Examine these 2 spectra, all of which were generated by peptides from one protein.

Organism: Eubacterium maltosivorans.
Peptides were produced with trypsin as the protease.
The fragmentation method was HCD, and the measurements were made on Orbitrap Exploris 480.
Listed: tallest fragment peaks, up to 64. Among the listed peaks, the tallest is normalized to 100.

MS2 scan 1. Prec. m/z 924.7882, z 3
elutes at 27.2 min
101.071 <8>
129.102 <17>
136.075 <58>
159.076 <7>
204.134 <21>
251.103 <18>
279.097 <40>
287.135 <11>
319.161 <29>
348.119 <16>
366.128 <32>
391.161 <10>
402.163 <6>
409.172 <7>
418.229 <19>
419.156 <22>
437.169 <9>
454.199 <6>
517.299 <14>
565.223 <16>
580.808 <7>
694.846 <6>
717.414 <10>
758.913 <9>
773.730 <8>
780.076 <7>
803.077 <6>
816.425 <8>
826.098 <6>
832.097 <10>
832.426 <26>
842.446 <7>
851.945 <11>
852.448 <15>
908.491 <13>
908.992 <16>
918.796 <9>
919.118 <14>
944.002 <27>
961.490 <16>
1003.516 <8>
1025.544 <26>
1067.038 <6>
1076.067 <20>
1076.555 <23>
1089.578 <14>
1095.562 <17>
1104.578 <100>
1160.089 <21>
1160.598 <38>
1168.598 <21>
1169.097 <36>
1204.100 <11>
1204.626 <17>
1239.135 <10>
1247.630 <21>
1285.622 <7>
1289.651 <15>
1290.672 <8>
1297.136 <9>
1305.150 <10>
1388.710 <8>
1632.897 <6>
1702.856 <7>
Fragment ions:
- Imm-Q, 101.07
- y1-H2O, 129.10
- Imm-Y, 136.08
- internal SA, 159.08
- y2, 204.13
- a2, 251.10
- b2, 279.10
- internal SAQ, 287.14
- y3, 319.16
- b3-H2O, 348.12
- b3, 366.13
- internal DSAQ, 402.16
- a4, 409.17
- y4, 418.23
- b4-H2O, 419.16
- b4, 437.17
- y5, 517.30
- b5, 565.22
- y11^2, 580.81
- y7, 717.41
- y14^2, 758.91
- y23^3, 803.08
- y15^2, 816.43
- y24^3, 832.10
- y8, 832.43
- y16^2, 851.95
- y16^2 isotope, 852.45
- y17^2, 908.49
- y17^2 isotope, 908.99
- precursor-H2O^3, 918.80
- precursor-NH3^3, 919.12
- y18^2, 944.00
- y9, 961.49
- y19^2, 1025.54
- y20-H2O^2, 1067.04
- y20^2, 1076.07
- y10, 1089.58
- y21-H2O^2, 1095.56
- y21^2, 1104.58
- y22-NH3^2, 1160.09
- y11, 1160.60
- y22^2, 1168.60
- y22^2 isotope, 1169.10
- y23^2, 1204.10
- y24-NH3^2, 1239.14
- y24^2, 1247.63
- y12, 1289.65
- y25^2, 1305.15
- y13, 1388.71
- y16, 1702.86
Ranking:
  YDSAQGTYALADKVEAKEDSIVVDGK 99%

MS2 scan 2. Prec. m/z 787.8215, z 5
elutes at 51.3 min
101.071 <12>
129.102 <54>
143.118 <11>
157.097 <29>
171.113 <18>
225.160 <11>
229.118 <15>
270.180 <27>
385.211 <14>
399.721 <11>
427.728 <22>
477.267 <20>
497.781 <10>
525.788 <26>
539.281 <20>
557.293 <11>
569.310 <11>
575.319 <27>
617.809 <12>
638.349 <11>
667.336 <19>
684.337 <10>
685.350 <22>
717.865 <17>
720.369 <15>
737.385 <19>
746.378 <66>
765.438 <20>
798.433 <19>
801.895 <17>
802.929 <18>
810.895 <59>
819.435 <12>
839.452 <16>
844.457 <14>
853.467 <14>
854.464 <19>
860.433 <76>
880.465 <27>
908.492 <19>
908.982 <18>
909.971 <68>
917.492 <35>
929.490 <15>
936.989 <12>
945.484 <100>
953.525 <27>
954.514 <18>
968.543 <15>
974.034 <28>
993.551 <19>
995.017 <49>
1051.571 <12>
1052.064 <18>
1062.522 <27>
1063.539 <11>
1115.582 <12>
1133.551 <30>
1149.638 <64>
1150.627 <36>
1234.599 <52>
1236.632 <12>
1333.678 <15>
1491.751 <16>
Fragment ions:
- Imm-Q, 101.07
- a2, 129.10
- internal VA-CO, 143.12
- b2, 157.10
- internal VA, 171.11
- internal LD, 229.12
- b3, 270.18
- b4, 385.21
- b9^2, 427.73
- b10^2, 477.27
- b11^2, 525.79
- internal PVPTGS, 539.28
- internal PTGSLT, 557.29
- b12^2, 575.32
- y11^2, 617.81
- y12^2, 667.34
- y13^2, 717.87
- y6, 720.37
- b16-H2O^2, 737.39
- y14^2, 746.38
- y15-H2O^2, 801.90
- b17^2, 802.93
- y15^2, 810.90
- y7, 819.44
- y24^3, 844.46
- b18^2, 853.47
- y16^2, 860.43
- b19-H2O^2, 908.49
- b19-NH3^2, 908.98
- y17^2, 909.97
- b19^2, 917.49
- y27^3, 929.49
- y18^2, 945.48
- b10, 953.53
- b20^2, 974.03
- y19^2, 995.02
- y20^2, 1051.57
- y20^2 isotope, 1052.06
- y9, 1062.52
- y21^2, 1115.58
- y10, 1133.55
- b12, 1149.64
- y11, 1234.60
- y12, 1333.68
- y14, 1491.75
Ranking:
  GVLDGGAQRVPVPTGSLTQLVAVVEGTVTADQVNEAMKK 99%

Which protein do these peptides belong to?
Glyceraldehyde-3-phosphate dehydrogenase (gap, A0A4P9CD46).

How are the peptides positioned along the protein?
YDSAQGTYALADKVEAKEDSIVVDGK (47-72), GVLDGGAQRVPVPTGSLTQLVAVVEGTVTADQVNEAMKK (228-266).

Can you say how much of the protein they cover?
65 of the 337 residues, or 19%.